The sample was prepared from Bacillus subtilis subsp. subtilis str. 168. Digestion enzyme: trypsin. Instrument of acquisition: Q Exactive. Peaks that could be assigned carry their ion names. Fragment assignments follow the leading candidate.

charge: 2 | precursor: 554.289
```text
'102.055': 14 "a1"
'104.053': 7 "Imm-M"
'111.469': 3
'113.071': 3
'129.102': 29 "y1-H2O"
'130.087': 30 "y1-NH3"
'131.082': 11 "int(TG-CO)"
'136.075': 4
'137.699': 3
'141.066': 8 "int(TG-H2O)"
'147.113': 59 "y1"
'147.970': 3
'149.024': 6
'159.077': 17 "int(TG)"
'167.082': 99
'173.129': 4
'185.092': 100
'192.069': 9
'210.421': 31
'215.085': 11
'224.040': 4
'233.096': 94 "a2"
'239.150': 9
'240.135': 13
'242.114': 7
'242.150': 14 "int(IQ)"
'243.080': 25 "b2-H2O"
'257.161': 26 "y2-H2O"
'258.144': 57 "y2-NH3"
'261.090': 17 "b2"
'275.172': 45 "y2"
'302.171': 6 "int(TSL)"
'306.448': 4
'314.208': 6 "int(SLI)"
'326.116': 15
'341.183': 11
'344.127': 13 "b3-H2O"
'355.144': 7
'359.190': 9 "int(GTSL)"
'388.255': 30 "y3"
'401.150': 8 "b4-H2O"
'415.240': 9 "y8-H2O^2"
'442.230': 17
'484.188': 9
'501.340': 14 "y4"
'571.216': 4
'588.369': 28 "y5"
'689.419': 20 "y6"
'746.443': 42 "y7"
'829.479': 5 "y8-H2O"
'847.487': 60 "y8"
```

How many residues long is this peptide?
It contains 10 residues.

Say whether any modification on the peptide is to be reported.
No, there is none to report.

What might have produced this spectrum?
1. EMTGTSLIQK (prob. 0.99)

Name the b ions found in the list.
b2.

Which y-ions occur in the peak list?
y1, y2, y3, y4, y5, y6, y7 and y8.